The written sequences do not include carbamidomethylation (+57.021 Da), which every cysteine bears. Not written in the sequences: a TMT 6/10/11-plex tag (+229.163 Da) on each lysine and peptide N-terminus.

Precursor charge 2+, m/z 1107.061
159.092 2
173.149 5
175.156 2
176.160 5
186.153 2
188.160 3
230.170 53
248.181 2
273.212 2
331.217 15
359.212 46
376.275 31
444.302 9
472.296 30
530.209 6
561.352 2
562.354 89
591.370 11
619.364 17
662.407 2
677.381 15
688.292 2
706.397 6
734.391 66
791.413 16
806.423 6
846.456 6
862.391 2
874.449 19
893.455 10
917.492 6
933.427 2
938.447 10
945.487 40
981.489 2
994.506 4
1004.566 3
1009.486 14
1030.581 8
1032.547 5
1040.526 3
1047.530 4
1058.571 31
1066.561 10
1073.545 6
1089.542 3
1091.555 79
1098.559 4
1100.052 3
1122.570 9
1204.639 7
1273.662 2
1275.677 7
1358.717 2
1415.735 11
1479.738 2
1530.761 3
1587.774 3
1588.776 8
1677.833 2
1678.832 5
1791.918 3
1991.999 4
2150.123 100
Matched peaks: y1 = 376.275, y2 = 562.354, y3 = 677.381, y4 = 806.423, y5 = 893.455, y6 = 994.506, y7 = 1091.555, y8 = 1204.639, y9 = 1275.677, y11 = 1479.738, b1 = 359.212, b2 = 472.296, b3 = 619.364, b4 = 734.391, b5 = 791.413, b6 = 938.447, b7 = 1009.486, b8 = 1122.570, y7-H2O = 1073.545, y10-CH4SO = 1358.717, y11-CH4SO = 1415.735, y12-CH4SO = 1530.761, y13-CH4SO = 1677.833, b6-CH4SO = 874.449, b7-CH4SO = 945.487, b8-CH4SO = 1058.571, b13-CH4SO = 1587.774, a1 = 331.217, a2 = 444.302, a3 = 591.370, a4 = 706.397, a7 = 981.489, prec-NH3++ = 1098.559, PTSED internal = 530.209, Imm-W = 159.092, tag ion = 230.170
Plausible peptides:
1. ELFDGM[Oxidation]AIPTSEDWK	very strong
PTMs: oxidation on M6 | Neutral mass: 2212.107 Da | Order taken from the database: none

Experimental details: Species sampled: Staphylococcus aureus. The sample: tmt mix: ticagrelor doses and temperatures (2D thermal proteome profiling). The enzyme used for digestion was trypsin. The peptides were measured on Q Exactive.